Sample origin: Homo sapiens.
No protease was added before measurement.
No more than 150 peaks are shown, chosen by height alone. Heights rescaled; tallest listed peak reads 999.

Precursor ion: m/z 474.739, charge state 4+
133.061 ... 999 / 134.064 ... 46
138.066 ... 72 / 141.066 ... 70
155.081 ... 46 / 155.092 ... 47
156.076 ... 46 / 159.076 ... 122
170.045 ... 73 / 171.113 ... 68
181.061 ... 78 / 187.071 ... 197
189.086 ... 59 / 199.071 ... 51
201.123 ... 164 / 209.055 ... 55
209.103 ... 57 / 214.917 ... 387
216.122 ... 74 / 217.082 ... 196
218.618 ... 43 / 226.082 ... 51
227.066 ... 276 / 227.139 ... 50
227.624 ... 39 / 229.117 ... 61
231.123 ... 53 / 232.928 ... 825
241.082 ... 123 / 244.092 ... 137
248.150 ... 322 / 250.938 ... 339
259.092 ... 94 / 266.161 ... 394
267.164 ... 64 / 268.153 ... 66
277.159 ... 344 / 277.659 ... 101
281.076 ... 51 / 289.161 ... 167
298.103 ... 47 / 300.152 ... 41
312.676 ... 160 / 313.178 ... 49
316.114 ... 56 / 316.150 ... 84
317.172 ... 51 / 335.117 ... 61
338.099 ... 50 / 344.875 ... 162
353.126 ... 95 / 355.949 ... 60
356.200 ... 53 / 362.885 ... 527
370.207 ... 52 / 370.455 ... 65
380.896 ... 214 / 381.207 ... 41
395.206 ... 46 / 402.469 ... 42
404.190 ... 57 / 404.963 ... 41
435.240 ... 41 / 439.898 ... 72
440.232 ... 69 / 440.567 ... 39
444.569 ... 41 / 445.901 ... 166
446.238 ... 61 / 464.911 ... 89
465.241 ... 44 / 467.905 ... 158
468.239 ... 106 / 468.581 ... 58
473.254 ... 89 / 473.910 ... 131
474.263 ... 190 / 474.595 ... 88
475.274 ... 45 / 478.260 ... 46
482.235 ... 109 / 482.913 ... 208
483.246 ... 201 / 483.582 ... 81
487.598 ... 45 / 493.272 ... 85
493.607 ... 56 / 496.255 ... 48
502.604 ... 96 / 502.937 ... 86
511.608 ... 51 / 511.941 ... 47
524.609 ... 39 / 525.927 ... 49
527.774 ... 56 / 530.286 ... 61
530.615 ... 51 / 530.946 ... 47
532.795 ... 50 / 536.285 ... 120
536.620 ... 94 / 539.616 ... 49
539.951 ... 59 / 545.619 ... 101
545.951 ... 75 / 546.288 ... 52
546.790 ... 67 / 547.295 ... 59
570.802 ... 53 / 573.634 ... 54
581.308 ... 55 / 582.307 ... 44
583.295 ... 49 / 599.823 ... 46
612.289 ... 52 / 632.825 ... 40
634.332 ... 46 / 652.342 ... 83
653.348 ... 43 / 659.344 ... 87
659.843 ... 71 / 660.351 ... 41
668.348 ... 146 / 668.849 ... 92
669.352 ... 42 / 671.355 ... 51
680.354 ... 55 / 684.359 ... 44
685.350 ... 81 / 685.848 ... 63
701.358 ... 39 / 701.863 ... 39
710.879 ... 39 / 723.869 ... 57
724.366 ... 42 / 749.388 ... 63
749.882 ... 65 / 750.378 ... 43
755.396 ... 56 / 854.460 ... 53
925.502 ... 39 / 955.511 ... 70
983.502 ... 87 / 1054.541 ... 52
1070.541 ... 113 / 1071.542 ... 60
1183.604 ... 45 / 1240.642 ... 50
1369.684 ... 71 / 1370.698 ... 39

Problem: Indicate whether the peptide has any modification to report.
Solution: None to report.

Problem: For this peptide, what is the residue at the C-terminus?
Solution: Asparagine, symbol N.

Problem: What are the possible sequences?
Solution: HKSEVAHRFKDLGEEN
Probability correct: 99%

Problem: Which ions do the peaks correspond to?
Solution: y1 133.06; y1 iso1 134.06; y2-H2O 244.09; b2-H2O 248.15; b2 266.16; b2 iso1 267.16; int. GEE-H2O 298.10; int. GEE 316.11; int. SEV 316.15; b7++ 395.21; b11+++ 445.90; b11+++ iso1 446.24; b4 482.24; b13+++ 502.60; b13+++ iso1 502.94; b14+++ 545.62; b14+++ iso1 545.95; b14+++ iso2 546.29; b9++ 546.79; int. RFKD 547.30; b5 581.31; b6-H2O 634.33; b6 652.34; b6 iso1 653.35; b11-H2O++ 659.34; b11-H2O++ iso1 659.84; b11-H2O++ iso2 660.35; b11++ 668.35; b11++ iso1 668.85; b11++ iso2 669.35

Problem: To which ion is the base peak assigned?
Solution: The peak at m/z 133.061 comes from y1, that is, the last residue (N), charge 1+.

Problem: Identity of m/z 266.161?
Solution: The peak at m/z 266.161 is b2: the first 2 residues (HK), charge 1+.

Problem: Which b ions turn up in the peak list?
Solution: b2, b4, b5, b6, b7, b9, b11, b13 and b14.

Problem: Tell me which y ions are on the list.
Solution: y1.